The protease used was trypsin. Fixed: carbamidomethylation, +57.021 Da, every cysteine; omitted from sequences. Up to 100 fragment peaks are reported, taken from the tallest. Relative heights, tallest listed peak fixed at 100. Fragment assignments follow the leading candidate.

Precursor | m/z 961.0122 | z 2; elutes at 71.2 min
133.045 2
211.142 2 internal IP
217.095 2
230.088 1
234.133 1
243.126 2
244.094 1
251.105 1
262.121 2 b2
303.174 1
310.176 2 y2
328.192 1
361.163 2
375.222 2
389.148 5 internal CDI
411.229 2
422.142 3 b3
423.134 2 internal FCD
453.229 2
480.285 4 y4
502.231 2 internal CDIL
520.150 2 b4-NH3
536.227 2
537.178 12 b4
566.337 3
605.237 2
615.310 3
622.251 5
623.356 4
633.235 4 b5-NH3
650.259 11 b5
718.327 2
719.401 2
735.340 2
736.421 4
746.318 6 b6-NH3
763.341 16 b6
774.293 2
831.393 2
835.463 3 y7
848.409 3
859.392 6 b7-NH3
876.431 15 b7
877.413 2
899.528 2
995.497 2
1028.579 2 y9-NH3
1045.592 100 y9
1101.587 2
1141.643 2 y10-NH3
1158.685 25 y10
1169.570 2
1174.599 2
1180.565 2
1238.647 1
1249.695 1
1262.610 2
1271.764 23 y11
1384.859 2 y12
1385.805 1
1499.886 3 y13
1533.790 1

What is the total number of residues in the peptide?
It contains 16 residues.

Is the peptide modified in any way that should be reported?
No, none to report.

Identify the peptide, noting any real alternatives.
* NFCDILIPLNQLGIYK	0.99

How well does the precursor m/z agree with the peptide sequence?
Using the theoretical m/z of 961.0162, one obtains an error of -4.2 ppm.

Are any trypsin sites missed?
Missed sites: 0.

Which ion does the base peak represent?
At m/z 1045.592 the ion is y9, which denotes the last 9 residues (PLNQLGIYK), charge 1+.